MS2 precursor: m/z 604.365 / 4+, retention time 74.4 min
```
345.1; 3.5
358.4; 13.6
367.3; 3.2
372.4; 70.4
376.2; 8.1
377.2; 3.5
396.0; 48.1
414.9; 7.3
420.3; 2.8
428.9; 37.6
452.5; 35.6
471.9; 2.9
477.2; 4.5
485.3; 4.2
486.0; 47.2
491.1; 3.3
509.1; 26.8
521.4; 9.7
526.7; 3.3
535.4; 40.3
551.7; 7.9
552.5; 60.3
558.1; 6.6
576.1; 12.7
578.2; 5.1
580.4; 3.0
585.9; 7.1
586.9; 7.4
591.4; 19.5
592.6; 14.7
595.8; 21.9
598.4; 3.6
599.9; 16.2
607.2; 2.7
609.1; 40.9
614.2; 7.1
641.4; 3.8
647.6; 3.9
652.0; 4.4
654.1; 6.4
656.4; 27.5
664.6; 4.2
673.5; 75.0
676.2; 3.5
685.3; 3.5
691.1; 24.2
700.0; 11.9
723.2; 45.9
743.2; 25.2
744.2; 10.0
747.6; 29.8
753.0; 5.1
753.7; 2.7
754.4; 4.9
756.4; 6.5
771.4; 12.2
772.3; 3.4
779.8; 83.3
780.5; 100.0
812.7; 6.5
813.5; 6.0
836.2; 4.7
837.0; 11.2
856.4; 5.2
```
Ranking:
- (tmt)-DFNHINVELSLLGK(tmt)K(tmt) (99%)
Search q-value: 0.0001
Fragment assignments:
  345.1 b1
  372.4 b4++
  376.2 y1
  396.0 y3++
  428.9 b5++
  452.5 y4++
  486.0 b6++
  509.1 y5++
  535.4 b7++
  552.5 y6++
  609.1 y7++
  656.4 b9++
  673.5 y8++
  691.1 b10-H2O++ or y14+++
  700.0 b10++
  723.2 y9++
  743.2 b4
  744.2 b4 13C
  747.6 b11-H2O++
  779.8 y10++
  837.0 y11++
  856.4 b5

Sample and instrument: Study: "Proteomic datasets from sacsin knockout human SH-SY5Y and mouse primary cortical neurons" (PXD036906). Sample origin: Mus musculus. Proteolytic enzyme: trypsin. Fragmentation | CID. Expect fragment mass errors of up to 0.5 m/z.